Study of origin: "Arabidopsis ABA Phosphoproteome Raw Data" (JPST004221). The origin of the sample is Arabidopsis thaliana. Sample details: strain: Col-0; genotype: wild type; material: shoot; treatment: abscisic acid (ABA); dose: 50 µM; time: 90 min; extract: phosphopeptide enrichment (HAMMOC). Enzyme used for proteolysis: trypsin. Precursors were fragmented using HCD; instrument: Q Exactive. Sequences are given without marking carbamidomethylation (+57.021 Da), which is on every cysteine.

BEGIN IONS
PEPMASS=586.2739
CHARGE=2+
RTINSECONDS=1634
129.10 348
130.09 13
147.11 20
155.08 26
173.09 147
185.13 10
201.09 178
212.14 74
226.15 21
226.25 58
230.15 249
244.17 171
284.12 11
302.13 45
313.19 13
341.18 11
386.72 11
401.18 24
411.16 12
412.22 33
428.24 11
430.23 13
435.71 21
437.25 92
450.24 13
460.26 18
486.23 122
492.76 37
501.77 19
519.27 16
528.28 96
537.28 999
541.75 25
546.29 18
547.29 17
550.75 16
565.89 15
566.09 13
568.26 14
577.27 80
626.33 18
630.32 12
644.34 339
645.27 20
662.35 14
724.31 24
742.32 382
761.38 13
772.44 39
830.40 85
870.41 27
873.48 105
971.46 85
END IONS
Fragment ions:
147.11	y1 +K
244.17	y2 +P
411.16	y3 +S[+79.9663]
645.27	y5 +SF
742.32	y6 +P
870.41	y7 +K
435.71	y7 2+
971.46	y8 +T
486.23	y8 2+
550.75	y9 2+ +E
201.09	b2 +AE
302.13	b3 +T
430.23	b4 +K
761.38	b7 +PSF
129.10	y1-H2O
130.09	y1-NH3
226.15	y2-H2O
313.19	y3-H3PO4
460.26	y4-H3PO4
547.29	y5-H3PO4
644.34	y6-H3PO4
724.31	y6-H2O
772.44	y7-H3PO4
386.72	y7-H3PO4 2+
873.48	y8-H3PO4
437.25	y8-H3PO4 2+
501.77	y9-H3PO4 2+
541.75	y9-H2O 2+
284.12	b3-H2O
412.22	b4-H2O
830.40	b8-H3PO4
173.09	a2
537.28	prec-H3PO4 2+
577.27	prec-H2O 2+
212.14	TK-H2O internal
230.15	TK internal
Top candidate: AETKPSFS[+79.9663]PK (99%)
Formula: C49H79N12O19P
Monoisotopic mass: 1170.5322 Da
Precursor error: +0.9 ppm
Intensity explained: 91%
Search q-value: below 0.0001
Stretches of unproven order: S6-F7